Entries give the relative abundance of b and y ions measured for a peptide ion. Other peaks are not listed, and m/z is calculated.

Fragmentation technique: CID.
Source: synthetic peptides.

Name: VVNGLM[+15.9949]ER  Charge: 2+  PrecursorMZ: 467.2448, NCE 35
175.119/7 (y1)
199.144/29 (b2)
282.644/7 (y4++)
304.162/5 (y2)
313.187/10 (b3)
368.176/43 (y6++)
370.208/5 (b4)
417.711/15 (y7++)
451.197/17 (y3)
483.293/4 (b5)
564.281/8 (y4)
621.302/22 (y5)
630.328/2 (b6)
735.345/100 (y6)
759.371/3 (b7)
834.414/3 (y7)

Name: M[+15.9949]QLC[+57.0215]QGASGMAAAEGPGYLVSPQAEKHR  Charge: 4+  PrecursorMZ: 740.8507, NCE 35
276.101/2 (b2)
289.159/1 (y7+++)
312.178/2 (y2)
318.170/2 (y8+++)
384.709/1 (y6++)
389.185/5 (b3)
440.273/3 (y3)
476.752/3 (y8++)
494.600/4 (y13+++)
513.607/2 (y14+++)
526.286/2 (y9++)
549.216/9 (b4)
556.622/5 (y15+++)
580.301/2 (y16+++)
582.828/2 (y10++)
603.980/6 (y17+++)
627.659/7 (y18+++)
640.353/6 (y5)
664.359/7 (y11++)
671.339/7 (y19+++)
677.275/31 (b5)
690.346/5 (y20+++)
692.870/8 (y12++)
719.357/19 (y21+++)
734.296/2 (b6)
762.043/2 (y23+++)
768.411/5 (y6)
769.907/100 (y14++)
804.729/20 (y24+++)
805.333/17 (b7)
834.429/50 (y15++)
858.073/3 (y25+++)
865.464/9 (y7)
869.947/61 (y16++)
892.365/5 (b8)
895.767/7 (y26+++)
905.466/59 (y17++)
929.428/2 (b27+++)
938.453/3 (y27+++)
940.984/24 (y18++)
949.387/13 (b9)
952.496/9 (y8)
1006.505/5 (y19++)
1035.015/2 (y20++)
1051.564/3 (y9)
1078.531/2 (y21++)
1080.427/5 (b10)
1151.464/3 (b11)
1222.501/3 (b12)

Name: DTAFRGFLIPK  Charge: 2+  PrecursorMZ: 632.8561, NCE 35
244.166/27 (y2)
357.250/2 (y3)
524.819/1 (y9++)
575.343/27 (y10++)
591.289/1 (b5)
674.424/1 (y6)
795.378/1 (b7)
908.462/10 (b8)
1021.547/100 (b9)